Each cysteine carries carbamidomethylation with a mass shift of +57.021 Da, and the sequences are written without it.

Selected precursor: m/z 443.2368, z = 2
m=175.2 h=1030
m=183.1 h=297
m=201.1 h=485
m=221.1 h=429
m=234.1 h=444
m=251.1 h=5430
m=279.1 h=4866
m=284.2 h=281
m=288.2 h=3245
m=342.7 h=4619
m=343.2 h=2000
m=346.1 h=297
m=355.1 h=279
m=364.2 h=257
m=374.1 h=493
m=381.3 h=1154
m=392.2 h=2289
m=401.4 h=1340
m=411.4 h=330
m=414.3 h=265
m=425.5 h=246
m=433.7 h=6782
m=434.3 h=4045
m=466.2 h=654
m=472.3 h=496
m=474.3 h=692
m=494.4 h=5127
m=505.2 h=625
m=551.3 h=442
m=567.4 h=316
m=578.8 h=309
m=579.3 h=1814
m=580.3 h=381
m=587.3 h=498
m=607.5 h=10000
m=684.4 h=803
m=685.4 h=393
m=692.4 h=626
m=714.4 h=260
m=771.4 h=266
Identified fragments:
607.5	y5
433.7	precursor-H2O++
251.1	a2
494.4	y4
279.1	b2
392.2	b3
381.3	y3
505.2	b4
374.1	b3-H2O
234.1	y2
Peptide call: DYILFSK, high, 98%
Elemental formula: C43H64N8O12; Backbone bonds with an ion: 4 of 6; Protein match: Endonuclease/exonuclease/phosphatase domain-containing protein (AB1Y20_021290, A0AB34JLM5); Taxon: Prymnesium parvum; Neutral mass: 884.459 Da; Residues whose order the peaks leave open: D1-Y2, S6-K7

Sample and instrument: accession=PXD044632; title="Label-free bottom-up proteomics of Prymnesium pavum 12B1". Material from Prymnesium parvum was analysed. Sample details: strain: 12B1; material: lyophilized cell pellet; extract: tryptic peptides (urea/SDS lysate). Proteins were proteolysed with trypsin. The measurements used Orbitrap Fusion as the mass spectrometer and CID for fragmentation. MS2 resolution: low (0.5 m/z tolerance).